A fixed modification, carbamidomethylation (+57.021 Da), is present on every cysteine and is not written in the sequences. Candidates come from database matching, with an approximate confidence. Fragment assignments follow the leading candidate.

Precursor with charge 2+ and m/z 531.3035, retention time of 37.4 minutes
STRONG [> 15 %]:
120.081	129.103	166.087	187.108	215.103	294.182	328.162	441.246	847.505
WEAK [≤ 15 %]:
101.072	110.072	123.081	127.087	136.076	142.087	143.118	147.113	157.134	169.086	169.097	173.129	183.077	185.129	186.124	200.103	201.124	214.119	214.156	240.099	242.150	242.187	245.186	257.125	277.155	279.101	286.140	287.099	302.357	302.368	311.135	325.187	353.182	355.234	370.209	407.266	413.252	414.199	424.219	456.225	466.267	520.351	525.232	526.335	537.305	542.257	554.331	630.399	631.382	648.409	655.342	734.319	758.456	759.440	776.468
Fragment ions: Imm-Q at 101.072 | Imm-F at 120.081 | y1 at 166.087 | a2 at 187.108 | int. AQ at 200.103 | int. QI-CO at 214.156 | b2 at 215.103 | int. QI at 242.150 | int. IK at 242.187 | int. QQ at 257.125 | y2-NH3 at 277.155 | b3 at 286.140 | y2 at 294.182 | int. AQQ at 328.162 | int. QII at 355.234 | int. QQI at 370.209 | y3 at 407.266 | b4 at 414.199 | int. AQQI at 441.246 | y4 at 520.351 | b5-NH3 at 525.232 | b5 at 542.257 | y5-NH3 at 631.382 | y5 at 648.409 | b6 at 655.342 | y6-NH3 at 759.440 | y6 at 776.468 | y7 at 847.505
Possible sequences:
1. DVAQQIIKF	99%
Mods: none
Elemental formula: C49H80N12O14
Calculated mass: 1060.5917 Da
Precursor mass error: +0.7 ppm
Matched intensity: 69%
Cleavages seen: 7 of 8
Neutral mass: 1060.592 Da
Peptide ends: one end was not made by the enzyme

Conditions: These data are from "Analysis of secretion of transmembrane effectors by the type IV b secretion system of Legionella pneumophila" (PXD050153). Biological source: Legionella pneumophila. Digestion enzyme: trypsin. Precursors were fragmented using HCD; instrument: Q Exactive.